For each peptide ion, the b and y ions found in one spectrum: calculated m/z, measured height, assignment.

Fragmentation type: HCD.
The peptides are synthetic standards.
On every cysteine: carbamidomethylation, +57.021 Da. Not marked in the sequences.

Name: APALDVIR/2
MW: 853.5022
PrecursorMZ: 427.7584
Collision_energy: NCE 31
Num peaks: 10
169.097 36 b2
175.119 10 y1
240.134 8 b3
288.203 3 y2
387.271 20 y3
392.240 45 y7++
502.298 30 y4
615.382 54 y5
686.420 100 y6
783.472 14 y7

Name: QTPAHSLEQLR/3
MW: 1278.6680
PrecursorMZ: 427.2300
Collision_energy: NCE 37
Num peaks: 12
175.119 34 y1
230.114 3 b2
288.203 14 y2
416.262 33 y3
441.743 23 y7++
477.262 3 y8++
525.788 5 y9++
545.304 43 y4
658.388 38 y5
745.420 100 y6
882.479 14 y7
953.516 13 y8

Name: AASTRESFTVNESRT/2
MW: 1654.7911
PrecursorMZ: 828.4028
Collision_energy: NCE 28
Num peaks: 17
143.081 7 b2
363.199 95 y3
487.262 16 b5
606.284 10 y5
616.305 16 b6
705.353 13 y6
768.874 69 b14++
806.400 100 y7
850.405 12 b8
951.453 11 b9
953.469 11 y8
1040.501 21 y9
1050.521 27 b10
1164.564 8 b11
1169.543 25 y10
1293.607 64 b12
1380.639 8 b13